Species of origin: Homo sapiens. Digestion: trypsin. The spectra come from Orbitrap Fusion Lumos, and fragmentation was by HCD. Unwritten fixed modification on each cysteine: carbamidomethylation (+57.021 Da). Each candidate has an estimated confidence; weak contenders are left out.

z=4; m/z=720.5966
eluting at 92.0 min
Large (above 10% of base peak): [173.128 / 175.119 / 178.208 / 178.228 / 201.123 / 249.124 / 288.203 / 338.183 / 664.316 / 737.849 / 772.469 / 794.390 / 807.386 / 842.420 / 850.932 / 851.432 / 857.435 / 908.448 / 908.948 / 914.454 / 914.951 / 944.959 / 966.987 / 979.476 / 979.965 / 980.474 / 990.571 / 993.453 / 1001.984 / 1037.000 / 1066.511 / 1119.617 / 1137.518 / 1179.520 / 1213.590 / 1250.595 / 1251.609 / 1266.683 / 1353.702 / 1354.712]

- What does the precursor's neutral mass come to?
  It is 2878.357 Da, since (m/z − 1.00728) × 4 gives that value.

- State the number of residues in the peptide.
  23 amino acid residues.

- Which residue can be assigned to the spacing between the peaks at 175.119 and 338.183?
  Gap: 163.064 | Match: tyrosine (Y) | Residue mass: 163.063

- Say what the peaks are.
  175.119 y1
249.124 b2
338.183 y2
664.316 y9++
737.849 y10++
794.390 y11++
807.386 b7
842.420 y5
850.932 y12++
851.432 y12++ isotope
908.448 y13++
908.948 y13++ isotope
979.476 y6
993.453 b9
1037.000 y16++
1066.511 y7
1179.520 b11
1213.590 y8
1250.595 y20-H2O++

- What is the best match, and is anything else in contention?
  FTLTQSEADADILFNFSHFK[GG]DYR
Certainty: 0.99
Lower-ranked matches: none close

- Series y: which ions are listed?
  y1, y2, y5, y6, y7, y8, y9, y10, y11, y12, y13 and y16.

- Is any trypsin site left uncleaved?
  No, none.

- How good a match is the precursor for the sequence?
  m/z (calc) = 720.5963; error = +0.4 ppm.

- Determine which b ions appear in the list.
  b2, b7, b9 and b11.